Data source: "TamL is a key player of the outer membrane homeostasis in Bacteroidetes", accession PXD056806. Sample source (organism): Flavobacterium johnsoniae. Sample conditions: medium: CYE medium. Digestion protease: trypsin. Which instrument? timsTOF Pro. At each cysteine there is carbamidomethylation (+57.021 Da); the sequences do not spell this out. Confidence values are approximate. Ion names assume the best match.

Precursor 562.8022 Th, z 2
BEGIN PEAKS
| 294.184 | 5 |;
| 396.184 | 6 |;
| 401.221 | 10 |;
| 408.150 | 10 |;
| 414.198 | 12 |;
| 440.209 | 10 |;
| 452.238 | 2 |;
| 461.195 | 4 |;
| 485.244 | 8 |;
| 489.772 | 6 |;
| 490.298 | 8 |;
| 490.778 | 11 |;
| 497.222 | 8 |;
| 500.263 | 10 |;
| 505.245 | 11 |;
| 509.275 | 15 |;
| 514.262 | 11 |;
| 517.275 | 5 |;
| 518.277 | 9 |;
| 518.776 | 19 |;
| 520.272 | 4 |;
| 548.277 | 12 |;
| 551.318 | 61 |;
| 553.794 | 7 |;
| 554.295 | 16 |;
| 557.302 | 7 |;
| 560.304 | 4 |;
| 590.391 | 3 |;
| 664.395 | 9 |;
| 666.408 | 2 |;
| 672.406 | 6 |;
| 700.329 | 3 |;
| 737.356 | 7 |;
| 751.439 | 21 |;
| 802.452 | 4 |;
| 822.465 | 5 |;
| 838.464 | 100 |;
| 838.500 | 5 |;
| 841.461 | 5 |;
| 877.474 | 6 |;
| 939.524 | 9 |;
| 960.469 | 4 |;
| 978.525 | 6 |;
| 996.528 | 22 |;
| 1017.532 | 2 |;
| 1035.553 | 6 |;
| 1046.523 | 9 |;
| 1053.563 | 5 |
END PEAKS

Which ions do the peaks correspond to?
294.18: y2, 461.20: b6, 489.77: y10-H2O++, 518.28: y11-H2O++, 518.78: y11-NH3++, 551.32: y5, 553.79: prec-H2O++, 554.30: prec-NH3++, 664.40: y6, 700.33: b9-H2O, 751.44: y7, 838.46: y8, 939.52: y9, 960.47: b11-H2O, 978.53: y10-H2O, 996.53: y10, 1035.55: y11-H2O, 1053.56: y11

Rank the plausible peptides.
AGGTSSISGLFK, firm